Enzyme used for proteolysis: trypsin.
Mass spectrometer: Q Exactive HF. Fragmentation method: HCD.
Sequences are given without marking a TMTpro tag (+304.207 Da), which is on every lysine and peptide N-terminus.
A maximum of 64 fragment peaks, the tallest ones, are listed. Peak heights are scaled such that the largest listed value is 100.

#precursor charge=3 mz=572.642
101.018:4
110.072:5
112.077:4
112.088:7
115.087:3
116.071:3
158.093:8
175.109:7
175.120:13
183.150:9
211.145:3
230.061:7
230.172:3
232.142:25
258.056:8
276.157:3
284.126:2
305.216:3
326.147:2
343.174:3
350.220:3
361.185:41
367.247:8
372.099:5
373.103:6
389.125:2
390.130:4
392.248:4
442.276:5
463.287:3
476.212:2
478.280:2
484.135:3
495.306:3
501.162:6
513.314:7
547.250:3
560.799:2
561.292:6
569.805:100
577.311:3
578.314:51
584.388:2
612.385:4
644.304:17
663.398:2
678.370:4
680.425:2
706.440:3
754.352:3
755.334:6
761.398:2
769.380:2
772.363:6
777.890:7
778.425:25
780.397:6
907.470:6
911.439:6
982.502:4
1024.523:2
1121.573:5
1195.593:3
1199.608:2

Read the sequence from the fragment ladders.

The precursor, m/z 572.642 with charge state 3+, has neutral mass 1714.904 Da.

y series, C-terminal residue first, counted from water plus a proton (19.018):
y1 175.120: +156.102 = R
y2 232.142: +57.022 = G
y3 361.185: +129.043 = E
y4 476.212: +115.027 = D
y5 547.250: +71.038 = A
y6 644.304: +97.054 = P
y7 772.363: +128.059 = Q
Intact peptide (MH+) less the final y ion: 943.55 = an unread stretch

b fragments, read from the N-terminus, starting with one proton (1.007):
b1 392.248: +391.241 = S with the terminal +304.21
b2 463.287: +71.039 = A
b3 578.314: +115.027 = D

Joining the ladders at b 578.314 and y 772.363: 366.24 = an unread stretch

Combined: SAD<366.24>QPADEGR. These steps give only the mass of each gap.

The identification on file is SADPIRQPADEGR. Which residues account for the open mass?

366.24 = PIR (calculated 366.238)
The whole peptide comes to 1714.892 Da, against 1714.904 measured.

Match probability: 99%
Assigned peaks: {"y1": 175.12, "y2": 232.14, "y3": 361.19, "y4": 476.21, "y5": 547.25, "y6": 644.30, "y7": 772.36, "y10^2": 569.81, "b1": 392.25, "b2": 463.29, "b3": 578.31, "b10^2": 678.37, "y1-NH3": 158.09, "y3-H2O": 343.17, "y7-H2O": 754.35, "y7-NH3": 755.33, "y8-NH3": 911.44, "y9-NH3": 1024.52, "y10-NH3": 1121.57, "y10-H2O^2": 560.80, "y10-NH3^2": 561.29, "int(PI-CO)": 183.15, "int(PI)": 211.15, "int(ADP)": 284.13, "int(PIR)": 367.25, "int(PIRQ)": 495.31, "int(PIRQPA)": 663.40, "Imm-R-NH3": 112.09, "whole tag": 305.22}